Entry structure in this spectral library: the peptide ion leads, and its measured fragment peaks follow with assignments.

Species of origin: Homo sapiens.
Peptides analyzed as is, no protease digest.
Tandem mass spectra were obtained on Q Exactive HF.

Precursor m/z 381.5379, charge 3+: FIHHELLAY
81.070|6
84.045|4 immonium E-H2O
84.081|17
86.097|100 immonium L/I
91.054|6
102.091|15
104.071|4
110.071|7 immonium H
119.049|9
120.081|37 immonium F
123.044|4
123.117|21
129.102|12
130.065|4
136.075|83 immonium Y
143.094|8
147.044|4
159.091|4
165.054|30
166.086|8
168.138|3
182.081|31 y1
184.133|3
193.138|14
202.107|21
233.164|5 a2
253.117|5 y2
275.124|4 HH internal
284.185|8
284.683|6
302.196|4
332.663|6 b5 2+
334.727|4
375.207|14
384.735|4
389.204|8 b6 2+
398.218|4 b3
513.789|4
664.319|11 b5
777.403|14 b6
Match probability: 99%